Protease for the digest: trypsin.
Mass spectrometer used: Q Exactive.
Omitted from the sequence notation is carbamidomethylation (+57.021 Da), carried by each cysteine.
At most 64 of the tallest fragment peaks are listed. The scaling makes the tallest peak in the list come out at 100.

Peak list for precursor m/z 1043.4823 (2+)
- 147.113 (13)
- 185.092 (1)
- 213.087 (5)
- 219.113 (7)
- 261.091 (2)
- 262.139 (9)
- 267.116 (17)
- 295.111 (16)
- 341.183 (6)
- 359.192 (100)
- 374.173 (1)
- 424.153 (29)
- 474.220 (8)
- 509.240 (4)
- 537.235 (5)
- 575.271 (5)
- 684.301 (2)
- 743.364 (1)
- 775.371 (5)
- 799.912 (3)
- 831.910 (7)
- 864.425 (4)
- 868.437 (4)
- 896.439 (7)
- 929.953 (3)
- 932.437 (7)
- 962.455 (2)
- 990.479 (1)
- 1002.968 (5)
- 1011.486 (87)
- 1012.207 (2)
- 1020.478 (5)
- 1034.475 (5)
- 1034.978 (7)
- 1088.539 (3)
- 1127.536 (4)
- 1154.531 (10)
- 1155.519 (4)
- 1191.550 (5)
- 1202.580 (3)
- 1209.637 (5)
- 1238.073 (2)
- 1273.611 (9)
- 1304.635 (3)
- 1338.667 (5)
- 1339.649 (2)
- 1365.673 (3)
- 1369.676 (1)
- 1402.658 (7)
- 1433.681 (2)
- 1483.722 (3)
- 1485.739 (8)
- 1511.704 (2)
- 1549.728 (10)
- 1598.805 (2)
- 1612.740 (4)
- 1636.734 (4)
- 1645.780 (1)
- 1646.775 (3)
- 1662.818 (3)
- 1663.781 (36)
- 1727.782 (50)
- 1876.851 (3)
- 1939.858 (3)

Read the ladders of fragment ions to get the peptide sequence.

The 2+ precursor ion, m/z 1043.4823, has neutral mass 2084.950 Da.

In the y series, reading runs from the C-terminus and begins at water plus a proton (19.018):
y1 147.113: +128.095 = K
y2 262.139: +115.026 = D
y3 359.192: +97.053 = P
y4 474.220: +115.028 = D
y5 575.271: +101.051 = T
y? 932.437: +357.166 = an unread stretch
y? 1088.539: +156.102 = R
y? 1202.580: +114.041 = N
y? 1273.611: +71.031 = A
y? 1402.658: +129.047 = E
y? 1549.728: +147.070 = F
y? 1662.818: +113.090 = L/I
Taking the last y ion from MH+ leaves 423.14 = an unread stretch

b series, read from the N-terminus, starting from a proton (1.007):
b2 295.111: +294.104 = possibly F + M(+15.99), or M + Y (order not shown)
b3 424.153: +129.042 = E
b4 537.235: +113.082 = L/I
b5 684.301: +147.066 = F
b? 1154.531: +470.230 = an unread stretch
b? 1511.704: +357.173 = an unread stretch
b? 1612.740: +101.036 = T
b? 1727.782: +115.042 = D
b? 1939.858: +212.076 = possibly D + P (order not shown)
Delta mass, final b ion to full peptide (MH+ minus water): 128.09 = K

Result: [294.104]ELFEANR[357.173]TDPDK, incomplete where a mass is shown. Each L may be isoleucine.

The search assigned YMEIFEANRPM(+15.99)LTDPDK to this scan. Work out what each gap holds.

YM accounts for the 294.104 gap (calc. 294.104).
PM(+15.99)L accounts for the 357.173 gap (calc. 357.172).
The whole peptide comes to 2084.955 Da, against 2084.950 measured.

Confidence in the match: 0.99
What each peak is: y1 +K 147.113, y2 +D 262.139, y3 +P 359.192, y4 +D 474.220, y5 +T 575.271, y8 +PM(+15.99)L 932.437, y9 +R 1088.539, y10 +N 1202.580, y11 +A 1273.611, y12 +E 1402.658, y13 +F 1549.728, y13(2+) 775.371, y14 +I 1662.818, y14(2+) 831.910, y15(2+) +E 896.439, b2 +YM 295.111, b3 +E 424.153, b4 +I 537.235, b5 +F 684.301, b9 1154.531, b12 +PM(+15.99)L 1511.704, b13 +T 1612.740, b14 +D 1727.782, b16 +PD 1939.858, y3-H2O 341.183, y8-CH4SO 868.437, y12-CH4SO 1338.667, y13-CH4SO 1485.739, y14-CH4SO 1598.805, y14-NH3 1645.780, y14-CH4SO(2+) 799.912, b14-CH4SO 1663.781, a2 267.116, a4 509.240, prec-CH4SO(2+) 1011.486, prec-H2O(2+) 1034.475, prec-NH3(2+) 1034.978, internal-DP-CO 185.092, internal-DP 213.087, internal-ME 261.091, internal-MEI 374.173, y14-NH3+i 1646.775